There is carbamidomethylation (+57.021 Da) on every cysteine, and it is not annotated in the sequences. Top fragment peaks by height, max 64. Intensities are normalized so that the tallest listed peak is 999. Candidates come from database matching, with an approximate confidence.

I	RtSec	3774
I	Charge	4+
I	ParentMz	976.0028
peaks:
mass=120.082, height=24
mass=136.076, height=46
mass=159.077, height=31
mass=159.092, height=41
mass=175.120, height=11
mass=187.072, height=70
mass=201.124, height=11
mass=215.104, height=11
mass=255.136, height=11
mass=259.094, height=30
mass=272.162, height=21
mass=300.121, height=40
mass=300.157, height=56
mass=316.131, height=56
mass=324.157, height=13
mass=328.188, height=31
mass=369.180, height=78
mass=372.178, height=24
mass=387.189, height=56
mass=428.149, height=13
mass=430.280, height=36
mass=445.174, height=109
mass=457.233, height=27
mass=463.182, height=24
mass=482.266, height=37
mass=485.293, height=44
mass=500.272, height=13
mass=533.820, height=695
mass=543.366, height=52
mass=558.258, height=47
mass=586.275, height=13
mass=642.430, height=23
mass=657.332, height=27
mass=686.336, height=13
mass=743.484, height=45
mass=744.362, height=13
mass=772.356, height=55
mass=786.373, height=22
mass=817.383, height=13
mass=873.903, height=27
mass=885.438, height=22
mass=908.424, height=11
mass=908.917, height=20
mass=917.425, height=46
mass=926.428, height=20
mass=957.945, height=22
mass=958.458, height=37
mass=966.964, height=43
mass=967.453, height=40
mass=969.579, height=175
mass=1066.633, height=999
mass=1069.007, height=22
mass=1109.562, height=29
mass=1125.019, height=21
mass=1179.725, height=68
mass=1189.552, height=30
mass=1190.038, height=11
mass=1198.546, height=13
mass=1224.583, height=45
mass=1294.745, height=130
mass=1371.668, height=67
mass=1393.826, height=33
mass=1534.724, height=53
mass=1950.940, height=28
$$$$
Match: DALSISNAHTVDFYTESVWEELVDLPPETVLAALR (secure)
Elemental formula: C176H270N42O58 | Matched intensity: 90% | Protein's organism: Homo sapiens | Measured neutral mass: 3899.982 Da
Peaks accounted for:
1066.633	y10
533.820	y10++
969.579	y9
1294.745	y12
445.174	WEE internal
369.180	b4-H2O
187.072	b2
1179.725	y11
1371.668	b13
316.131	WE internal
300.157	b3
387.189	b4
1534.724	b14
543.366	y5
558.258	WEEL internal
136.076	immonium Y
917.425	b17-H2O++
1224.583	b12
743.484	y7
485.293	y9++
966.964	b18-H2O++
159.092	immonium W
967.453	b18-NH3++
482.266	b5-H2O
430.280	y4
1393.826	y13
159.077	a2
328.188	LVD internal
259.094	EE internal
1109.562	b11
1950.940	b18
457.233	ELVD internal
873.903	b16-H2O++
372.178	EEL internal
120.082	immonium F
642.430	y6
1069.007	b19++
272.162	a3
1125.019	b20-NH3++
926.428	b17++
686.336	b13++
324.157	PPE internal
500.272	b5
175.120	y1
215.104	VD internal
201.124	LS internal

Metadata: The sample under study is from Homo sapiens. Protease: trypsin. Spectra were acquired by HCD fragmentation.